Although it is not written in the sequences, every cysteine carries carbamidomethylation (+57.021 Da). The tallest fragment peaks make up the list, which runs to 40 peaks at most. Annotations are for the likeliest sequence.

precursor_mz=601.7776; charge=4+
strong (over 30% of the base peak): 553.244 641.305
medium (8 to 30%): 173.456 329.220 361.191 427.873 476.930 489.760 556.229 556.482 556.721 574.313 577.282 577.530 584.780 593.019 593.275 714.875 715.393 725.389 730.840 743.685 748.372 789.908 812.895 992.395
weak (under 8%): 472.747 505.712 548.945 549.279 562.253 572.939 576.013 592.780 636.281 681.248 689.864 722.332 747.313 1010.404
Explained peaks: 592.780: y10^2, 641.305: y11^2 +P, 427.873: y11^3, 748.372: y13^2 +TI, 812.895: y14^2 +E, 681.248: b6, 1010.404: b9 +VET, 992.395: b9-18
Proposed peptide: YSNSDNVETIPNSGHMEEPRK
Confidence in the match: 0.90
Runners-up: -
Modifications: none | Theoretical neutral mass: 2403.0761 Da | Matched intensity: 32% | Backbone bonds with an ion: 6 of 20 | Protein match: Metabotropic glycine receptor (Gpr158, Q8C419) | Location: 943-963

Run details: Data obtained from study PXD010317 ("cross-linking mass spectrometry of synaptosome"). The sample derives from Mus musculus. Conditions of this sample: run type: fraction series; strain: C57BL/6; material: cerebellum; extract: synaptosome fraction; treatment: DSSO cross-linking; fraction: SCX fraction 18. Proteolysis was carried out with trypsin. Acquired on LTQ Orbitrap Elite with CID.